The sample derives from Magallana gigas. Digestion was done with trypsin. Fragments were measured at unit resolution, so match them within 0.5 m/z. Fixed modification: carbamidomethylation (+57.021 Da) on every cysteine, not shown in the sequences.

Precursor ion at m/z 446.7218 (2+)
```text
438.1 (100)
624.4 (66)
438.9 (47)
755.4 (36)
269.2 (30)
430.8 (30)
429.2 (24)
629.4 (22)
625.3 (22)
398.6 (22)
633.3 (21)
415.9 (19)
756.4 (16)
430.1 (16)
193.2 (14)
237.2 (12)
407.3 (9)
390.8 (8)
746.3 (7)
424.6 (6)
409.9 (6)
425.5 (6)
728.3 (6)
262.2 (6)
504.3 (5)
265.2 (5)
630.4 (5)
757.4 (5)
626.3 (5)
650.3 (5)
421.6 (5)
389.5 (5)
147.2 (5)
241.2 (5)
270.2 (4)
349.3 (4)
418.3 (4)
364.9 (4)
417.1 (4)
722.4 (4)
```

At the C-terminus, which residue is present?
K (lysine).

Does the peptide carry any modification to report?
No reportable modification.

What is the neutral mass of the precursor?
Computed: 891.429 Da. Method: (m/z − 1.00728) × 2.

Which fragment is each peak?
438.1,precursor-H2O(2+)
624.4,y5
755.4,y6
269.2,b2
625.3,y5 13C
756.4,y6 13C
746.3,b6
728.3,b6-H2O
147.2,y1
241.2,a2
349.3,y3

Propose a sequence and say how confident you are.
{"HMFQTTK": "99%"}

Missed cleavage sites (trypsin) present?
No, none.